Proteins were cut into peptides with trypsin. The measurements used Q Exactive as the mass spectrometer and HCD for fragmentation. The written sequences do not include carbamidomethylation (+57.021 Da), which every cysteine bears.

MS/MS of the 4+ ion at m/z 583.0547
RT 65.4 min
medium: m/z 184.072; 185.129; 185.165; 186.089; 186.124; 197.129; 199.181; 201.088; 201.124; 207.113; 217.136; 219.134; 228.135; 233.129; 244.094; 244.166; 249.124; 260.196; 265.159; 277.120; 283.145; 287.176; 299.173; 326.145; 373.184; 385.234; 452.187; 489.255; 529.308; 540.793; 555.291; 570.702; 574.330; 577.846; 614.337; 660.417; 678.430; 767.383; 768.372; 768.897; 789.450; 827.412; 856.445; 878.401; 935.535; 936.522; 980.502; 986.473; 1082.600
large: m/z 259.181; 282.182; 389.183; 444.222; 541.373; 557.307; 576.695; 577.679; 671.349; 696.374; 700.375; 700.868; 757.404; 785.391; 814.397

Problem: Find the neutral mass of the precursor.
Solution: A neutral mass of 2328.190 Da follows from (m/z − 1.00728) × 4.

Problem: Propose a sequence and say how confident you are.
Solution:
1) TRDAINNVEAYFEQHPALLK: near certain

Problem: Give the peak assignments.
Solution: 785.391 (b7), 541.373 (y5), 671.349 (b6), 444.222 (b4), 557.307 (b5), 282.182 (internal-PAL), 935.535 (y8), 768.372 (b7-NH3), 767.383 (b7-H2O), 529.308 (a5), 373.184 (b3), 678.430 (y6), 1082.600 (y9), 260.196 (y2), 299.173 (internal-AIN), 614.337 (y10-H2O^2+)

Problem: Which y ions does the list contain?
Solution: y2, y5, y6, y8 and y9.